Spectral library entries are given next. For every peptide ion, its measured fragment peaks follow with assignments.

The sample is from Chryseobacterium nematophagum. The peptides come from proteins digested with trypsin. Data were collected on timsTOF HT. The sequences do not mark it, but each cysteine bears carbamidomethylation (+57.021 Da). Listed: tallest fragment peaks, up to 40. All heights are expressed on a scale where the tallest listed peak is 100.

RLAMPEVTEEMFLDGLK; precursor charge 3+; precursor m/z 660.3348
(698.364 100%)[b6] (797.434 85%)[b7]
(1182.572 47%)[y10] (823.442 46%)[y7]
(880.480 45%)[b8-H2O] (952.485 36%)[y8]
(545.327 35%)[y5] (693.399 33%)
(692.395 32%)[y6] (875.396 22%)
(655.005 19%) (472.276 18%)
(1027.527 18%)[b9] (1508.765 18%)
(432.252 17%)[y4] (472.268 17%)[b4]
(953.475 16%) (582.783 16%)[y10-H2O++]
(1156.563 13%)[b10] (1156.572 13%)
(1082.533 13%) (1082.513 12%)
(899.489 11%) (933.471 11%)
(607.072 10%) (658.645 10%)
(370.210 10%) (624.335 10%)
(945.966 10%) (700.359 9%)
(655.349 9%) (604.963 9%)
(898.490 9%)[b8] (285.160 9%)[b5++]
(622.348 9%) (777.403 9%)
(654.911 8%) (646.797 8%)
(692.334 8%) (450.266 8%)
Confidence: 99%

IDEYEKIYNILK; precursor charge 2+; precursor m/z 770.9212
(1542.842 100%) (842.991 69%)
(1311.708 51%) (302.134 44%)
(415.223 39%) (1157.667 28%)
(1539.766 24%) (1427.753 21%)[y11]
(891.565 21%)[y7] (1183.673 16%)[y9]
(1168.547 16%)[b9] (528.305 16%)
(810.980 15%) (1280.637 15%)
(885.014 15%) (762.430 14%)
(761.428 14%) (817.454 14%)
(1326.648 13%) (778.361 13%)[b6]
(1522.825 12%) (1426.723 12%)
(590.333 11%) (1373.781 11%)
(763.472 11%)[y6] (629.357 11%)
(862.009 11%) (1020.604 11%)[y8]
(1441.799 10%) (828.472 10%)
(1144.639 10%) (358.160 10%)[b3]
(650.388 10%)[y5] (1005.496 10%)
(387.224 10%) (369.213 9%)
(1486.883 9%) (1373.791 8%)
(1029.611 8%) (884.521 8%)
Confidence: 99%

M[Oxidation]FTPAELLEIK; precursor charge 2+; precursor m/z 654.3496
(912.540 100%)[y8] (1013.589 28%)[y9]
(396.158 24%)[b3] (1243.699 20%)
(1308.694 19%) (1066.498 15%)
(1289.688 15%) (295.108 14%)[b2]
(622.353 10%)[precursor-CH4SO++] (995.583 9%)[y9-H2O]
(912.534 9%) (766.441 9%)
(815.485 8%)[y7] (332.160 7%)[b3-CH4SO]
(231.114 7%)[b2-CH4SO] (744.450 7%)[y6]
(625.354 6%) (1309.662 6%)
(919.444 6%)[b8] (726.439 5%)[y6-H2O]
(389.238 5%)[y3] (267.115 5%)[a2]
(976.485 5%) (867.490 5%)
(1171.649 4%) (659.352 4%)
(1290.640 4%) (260.200 4%)[y2]
(334.123 4%) (919.429 4%)
(615.414 4%)[y5] (1193.580 4%)
(456.778 4%)[y8++] (1048.513 4%)[b9]
(742.372 3%)[b7-CH4SO] (1170.632 3%)
(790.388 3%) (487.200 3%)
(755.399 3%) (1226.671 3%)
Confidence: 99%

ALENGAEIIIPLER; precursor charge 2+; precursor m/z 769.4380
(514.301 100%)[y4] (740.469 96%)[y6]
(627.384 65%)[y5] (853.554 61%)[y7]
(982.595 51%)[y8] (1110.654 21%)[y10]
(798.400 17%)[b8] (1290.609 17%)
(539.247 17%)[b6-NH3] (911.490 17%)[b9]
(668.290 15%)[b7-NH3] (1537.847 14%)
(781.371 13%)[b8-NH3] (485.235 13%)[b5]
(685.315 13%)[b7] (1224.693 11%)[y11]
(1053.637 10%)[y9] (780.387 10%)[b8-H2O]
(1336.726 9%)[y12-NH3] (798.417 9%)
(1537.889 8%) (1024.575 8%)[b10]
(1536.784 8%) (426.164 8%)
(468.212 7%)[b5-NH3] (1520.830 7%)
(483.180 7%) (556.274 7%)[b6]
(1519.873 6%) (1353.735 6%)[y12]
(958.527 6%) (668.306 6%)
(894.459 6%)[b9-NH3] (1224.704 6%)
(760.423 6%)[precursor-H2O++] (1121.584 6%)
(501.199 5%) (710.337 5%)
(1007.541 5%)[b10-NH3] (1335.724 5%)[y12-H2O]
Confidence: 99%